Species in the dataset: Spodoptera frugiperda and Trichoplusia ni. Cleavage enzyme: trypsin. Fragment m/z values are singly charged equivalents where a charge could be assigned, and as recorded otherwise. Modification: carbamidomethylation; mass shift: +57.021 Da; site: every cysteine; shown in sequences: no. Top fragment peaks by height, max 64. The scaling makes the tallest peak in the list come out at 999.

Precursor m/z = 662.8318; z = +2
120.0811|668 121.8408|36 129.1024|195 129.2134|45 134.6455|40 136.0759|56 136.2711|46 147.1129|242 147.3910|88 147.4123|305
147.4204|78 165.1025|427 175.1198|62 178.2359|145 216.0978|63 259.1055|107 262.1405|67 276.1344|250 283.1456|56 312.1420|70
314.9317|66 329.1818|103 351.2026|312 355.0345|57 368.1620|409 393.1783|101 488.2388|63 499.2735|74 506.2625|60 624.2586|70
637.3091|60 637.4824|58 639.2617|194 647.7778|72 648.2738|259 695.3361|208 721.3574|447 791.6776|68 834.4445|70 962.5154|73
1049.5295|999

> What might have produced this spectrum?
FQSQLSQLMDK 0.99

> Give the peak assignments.
y9	1049.5295
immonium F	120.0811
y6	721.3574
b2	276.1344
y1	147.1129
y1-H2O	129.1024
b2-NH3	259.1055
SQL internal	329.1818
y3	393.1783
y8	962.5154
y7	834.4445
y2	262.1405
QS internal	216.0978
y4	506.2625